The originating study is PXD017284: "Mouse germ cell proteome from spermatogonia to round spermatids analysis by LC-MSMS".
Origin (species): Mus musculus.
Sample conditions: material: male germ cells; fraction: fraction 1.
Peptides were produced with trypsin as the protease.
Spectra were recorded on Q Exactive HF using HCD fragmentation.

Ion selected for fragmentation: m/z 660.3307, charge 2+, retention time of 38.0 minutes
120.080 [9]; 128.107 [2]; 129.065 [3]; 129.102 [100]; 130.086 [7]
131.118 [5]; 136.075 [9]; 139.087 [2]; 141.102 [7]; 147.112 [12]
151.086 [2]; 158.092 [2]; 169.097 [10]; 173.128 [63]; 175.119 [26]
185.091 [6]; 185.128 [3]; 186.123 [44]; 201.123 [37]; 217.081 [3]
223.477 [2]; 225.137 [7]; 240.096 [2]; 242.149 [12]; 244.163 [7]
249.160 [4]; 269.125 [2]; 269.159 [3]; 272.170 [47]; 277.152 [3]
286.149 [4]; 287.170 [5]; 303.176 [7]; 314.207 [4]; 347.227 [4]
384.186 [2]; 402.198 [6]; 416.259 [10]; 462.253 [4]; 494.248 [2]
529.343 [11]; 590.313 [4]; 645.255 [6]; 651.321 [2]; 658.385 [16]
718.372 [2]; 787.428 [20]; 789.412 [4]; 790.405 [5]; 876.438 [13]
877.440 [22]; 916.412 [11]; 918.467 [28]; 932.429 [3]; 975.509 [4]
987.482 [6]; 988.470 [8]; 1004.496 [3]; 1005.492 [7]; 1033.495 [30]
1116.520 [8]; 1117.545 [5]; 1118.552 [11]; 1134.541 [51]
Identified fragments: y1 (175.12) | y2 (303.18) | y3 (416.26) | y4 (529.34) | y5 (658.39) | y6 (787.43) | y7 (918.47) | y8 (1033.50) | y9 (1134.54) | b2 (186.12) | b3 (287.17) | b4 (402.20) | y1-NH3 (158.09) | y2-NH3 (286.15) | y9-H2O (1116.52) | b2-NH3 (169.10) | b3-H2O (269.16) | b4-H2O (384.19) | b6-NH3 (645.26) | precursor-H2O(2+) (651.32)
Top candidate: GKTDMEEIIQR
Conf.: confident, 99%
Mods: none
Molecular formula: C54H94N16O20S
Theoretical neutral mass: 1318.6551 Da
Precursor mass error: -6.2 ppm
Backbone bonds with an ion: 9 of 10
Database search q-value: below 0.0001
Protein: Polyadenylate-binding protein-interacting protein 1 (Paip1, Q8VE62)
Location: 259-269
Organism: Mus musculus
Residues whose order the peaks leave open: G1-K2
Probably mixed in: SIIQSAQQDSIK (2+), giving y1 (147.11) | b2 (201.12) | b3 (314.21) | y3 (347.23) | y4 (462.25) | y5 (590.31) | y6 (718.37) | y8 (876.44) | y9 (1004.50)